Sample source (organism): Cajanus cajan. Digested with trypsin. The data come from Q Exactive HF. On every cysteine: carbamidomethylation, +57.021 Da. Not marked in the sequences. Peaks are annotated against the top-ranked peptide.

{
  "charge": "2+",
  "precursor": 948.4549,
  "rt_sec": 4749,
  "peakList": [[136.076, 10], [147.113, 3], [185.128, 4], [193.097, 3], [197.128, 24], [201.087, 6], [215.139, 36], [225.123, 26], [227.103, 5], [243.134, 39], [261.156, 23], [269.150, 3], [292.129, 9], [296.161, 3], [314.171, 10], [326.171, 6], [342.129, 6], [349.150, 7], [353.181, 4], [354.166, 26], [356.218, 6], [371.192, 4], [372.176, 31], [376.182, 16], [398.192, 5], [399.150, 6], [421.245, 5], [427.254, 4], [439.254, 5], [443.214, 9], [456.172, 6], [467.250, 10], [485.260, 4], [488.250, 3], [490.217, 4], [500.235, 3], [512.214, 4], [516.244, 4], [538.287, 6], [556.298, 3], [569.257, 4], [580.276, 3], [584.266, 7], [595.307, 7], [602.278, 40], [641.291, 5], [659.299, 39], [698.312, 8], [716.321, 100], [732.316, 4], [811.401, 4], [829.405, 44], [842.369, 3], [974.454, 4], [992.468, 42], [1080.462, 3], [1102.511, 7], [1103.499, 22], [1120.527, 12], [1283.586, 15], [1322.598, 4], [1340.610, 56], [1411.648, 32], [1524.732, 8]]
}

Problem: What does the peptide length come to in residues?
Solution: Residues: 18.

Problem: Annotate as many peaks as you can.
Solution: 136.076 = immonium Y, 147.113 = y1, 185.128 = internal LA, 215.139 = a2, 225.123 = b2-H2O, 227.103 = internal PE, 243.134 = b2, 261.156 = y3, 292.129 = internal YQ, 296.161 = internal ELA-H2O, 314.171 = internal ELA, 342.129 = internal PED, 349.150 = internal GYQ, 354.166 = b3-H2O, 356.218 = internal LEL, 371.192 = internal ELAG, 372.176 = b3, 376.182 = y4, 399.150 = internal GPED, 427.254 = internal LELA, 456.172 = internal PEDGG, 467.250 = b4-H2O, 485.260 = b4, 512.214 = internal GYQY, 538.287 = b5-H2O, 556.298 = b5, 584.266 = y6-H2O, 595.307 = b6-H2O, 602.278 = y6, 641.291 = y7-H2O, 659.299 = y7, 698.312 = y8-H2O, 716.321 = y8, 811.401 = y9-H2O, 829.405 = y9, 974.454 = y10-H2O, 992.468 = y10, 1102.511 = y11-H2O, 1103.499 = y11-NH3, 1120.527 = y11, 1283.586 = y12, 1322.598 = y13-H2O, 1340.610 = y13, 1411.648 = y14, 1524.732 = y15

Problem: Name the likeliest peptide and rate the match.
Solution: ELELAGYQYLGGPEDGGK, very strong, 99%